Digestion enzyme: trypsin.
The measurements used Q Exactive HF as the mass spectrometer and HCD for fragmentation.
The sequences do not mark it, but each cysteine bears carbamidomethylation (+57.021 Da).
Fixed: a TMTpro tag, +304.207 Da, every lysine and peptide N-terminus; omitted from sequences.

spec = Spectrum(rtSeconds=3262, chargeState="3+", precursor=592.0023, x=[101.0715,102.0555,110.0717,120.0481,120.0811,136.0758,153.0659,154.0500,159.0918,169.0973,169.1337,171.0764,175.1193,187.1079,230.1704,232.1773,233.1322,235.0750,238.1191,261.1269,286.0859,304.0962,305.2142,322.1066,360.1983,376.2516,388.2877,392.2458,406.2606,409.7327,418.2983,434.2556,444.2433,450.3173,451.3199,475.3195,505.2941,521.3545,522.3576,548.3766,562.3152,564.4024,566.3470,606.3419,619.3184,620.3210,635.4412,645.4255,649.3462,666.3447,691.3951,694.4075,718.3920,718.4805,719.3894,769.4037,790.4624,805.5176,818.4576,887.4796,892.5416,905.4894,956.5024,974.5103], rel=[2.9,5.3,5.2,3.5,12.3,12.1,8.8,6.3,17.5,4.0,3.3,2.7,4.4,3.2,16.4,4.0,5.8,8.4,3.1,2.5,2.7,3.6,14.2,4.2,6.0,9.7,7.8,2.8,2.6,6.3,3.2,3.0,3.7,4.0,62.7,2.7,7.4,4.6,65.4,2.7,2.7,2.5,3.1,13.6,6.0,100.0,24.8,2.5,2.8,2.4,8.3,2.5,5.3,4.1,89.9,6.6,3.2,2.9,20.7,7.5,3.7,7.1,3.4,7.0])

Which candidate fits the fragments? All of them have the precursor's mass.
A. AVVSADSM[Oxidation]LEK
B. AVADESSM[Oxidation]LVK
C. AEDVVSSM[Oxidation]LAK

Option C: AEDVVSSM[Oxidation]LAK.

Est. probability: 0.99
Peaks accounted for:
102.0555	immonium E
169.0973	internal VS-18
187.1079	internal VS
233.1322	internal M[Oxidation]L-28
235.0750	internal SM[Oxidation]
261.1269	internal M[Oxidation]L
304.0962	internal SSM[Oxidation]-18
305.2142	tag ion
322.1066	internal SSM[Oxidation]
376.2516	b1
451.3199	y1
505.2941	b2
522.3576	y2
620.3210	b3
635.4412	y3
691.3951	a4
718.4805	y4-64
719.3894	b4
790.4624	a5
818.4576	b5
887.4796	b6-18
892.5416	y6-64
905.4894	b6
974.5103	b7-18